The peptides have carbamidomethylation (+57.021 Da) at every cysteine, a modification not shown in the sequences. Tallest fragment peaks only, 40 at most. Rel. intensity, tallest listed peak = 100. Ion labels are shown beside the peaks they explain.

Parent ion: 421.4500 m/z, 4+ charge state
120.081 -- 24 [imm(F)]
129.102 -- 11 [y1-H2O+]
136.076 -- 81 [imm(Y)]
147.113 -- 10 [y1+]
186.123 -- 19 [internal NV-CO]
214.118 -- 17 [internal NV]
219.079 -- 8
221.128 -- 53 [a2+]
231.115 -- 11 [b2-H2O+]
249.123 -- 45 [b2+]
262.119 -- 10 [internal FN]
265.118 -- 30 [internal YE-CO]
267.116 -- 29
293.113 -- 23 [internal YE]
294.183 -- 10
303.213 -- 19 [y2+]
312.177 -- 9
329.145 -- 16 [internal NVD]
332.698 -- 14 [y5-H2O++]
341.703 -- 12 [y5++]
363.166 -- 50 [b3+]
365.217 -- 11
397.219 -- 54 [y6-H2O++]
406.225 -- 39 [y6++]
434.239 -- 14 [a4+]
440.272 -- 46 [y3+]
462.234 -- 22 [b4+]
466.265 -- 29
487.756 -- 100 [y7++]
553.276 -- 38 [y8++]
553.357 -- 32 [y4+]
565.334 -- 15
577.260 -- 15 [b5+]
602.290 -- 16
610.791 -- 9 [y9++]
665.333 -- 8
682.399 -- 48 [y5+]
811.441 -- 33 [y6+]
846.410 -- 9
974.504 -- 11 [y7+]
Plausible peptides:
1. TFNVDMYEEIHRK at M+1 (confidence 55%)
2. TFN[Deamidated]VDMYEEIHRK (confidence 35%)

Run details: The sample under study is from Homo sapiens. Protein digestion was performed with trypsin. Precursor fragmentation: HCD.